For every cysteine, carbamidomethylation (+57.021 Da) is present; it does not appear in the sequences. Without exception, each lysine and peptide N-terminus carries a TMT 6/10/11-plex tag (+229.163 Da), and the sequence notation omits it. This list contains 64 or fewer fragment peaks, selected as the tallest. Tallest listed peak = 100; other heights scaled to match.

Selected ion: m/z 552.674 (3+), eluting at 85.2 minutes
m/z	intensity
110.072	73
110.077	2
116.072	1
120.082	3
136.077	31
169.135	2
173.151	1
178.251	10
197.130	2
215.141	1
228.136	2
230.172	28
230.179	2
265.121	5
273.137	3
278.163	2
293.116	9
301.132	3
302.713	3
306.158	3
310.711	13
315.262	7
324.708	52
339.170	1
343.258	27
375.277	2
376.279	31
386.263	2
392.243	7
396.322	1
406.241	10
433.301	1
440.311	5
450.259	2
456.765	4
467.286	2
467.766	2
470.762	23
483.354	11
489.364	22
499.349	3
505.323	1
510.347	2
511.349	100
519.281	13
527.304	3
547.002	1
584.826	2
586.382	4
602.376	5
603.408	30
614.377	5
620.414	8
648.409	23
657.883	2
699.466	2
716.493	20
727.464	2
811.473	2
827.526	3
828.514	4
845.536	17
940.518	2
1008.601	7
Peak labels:
mz,ion
511.35,b_3
110.07,H immonium
324.71,b_4(2+)
376.28,y_1
136.08,Y immonium
603.41,y_3
230.17,intact tag
343.26,b_1
648.41,b_4
470.76,b_6(2+)
489.36,y_2
716.49,y_4
845.54,y_5
483.35,a_3
406.24,b_5(2+)
293.12,internal YE
620.41,a_4
315.26,a_1
1008.60,y_6
265.12,internal YE-CO
440.31,b_2
586.38,y_3-NH3
828.51,y_5-NH3
827.53,y_5-H2O
306.16,internal PAH
301.13,internal HY
273.14,internal HY-CO
527.30,b_7(2+)
699.47,y_4-NH3
228.14,internal LN
811.47,b_5
940.52,b_6
547.00,p-NH3(3+)
Likeliest peptide: IPAHYELNLK, 99%
Mods: only the fixed ones | Molecular formula: C72[13C]8H128N16[15N]2O19 | Theoretical neutral mass: 1654.9812 Da | Bond coverage: 9 of 9 | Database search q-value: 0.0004 | Protein: Cys-tRNA(Pro)/Cys-tRNA(Cys) deacylase (Dhaf_4879, B8G0D7) | Position in protein: 67-76 | Order not fixed by the main ion series: none

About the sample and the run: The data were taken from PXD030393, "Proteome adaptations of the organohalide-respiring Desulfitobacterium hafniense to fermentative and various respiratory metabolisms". Species of origin: Desulfitobacterium hafniense DCB-2. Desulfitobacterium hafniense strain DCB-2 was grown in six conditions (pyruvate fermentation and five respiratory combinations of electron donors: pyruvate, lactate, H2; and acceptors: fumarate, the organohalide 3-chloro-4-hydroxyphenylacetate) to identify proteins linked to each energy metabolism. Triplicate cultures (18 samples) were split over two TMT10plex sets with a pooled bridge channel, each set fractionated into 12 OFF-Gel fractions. Experimental condition: strain: DCB-2; material: cells; extract: OFF-Gel peptide fraction; fraction: 09. The enzyme used for digestion was trypsin. Instrument = Orbitrap Fusion Lumos; fragmentation = HCD.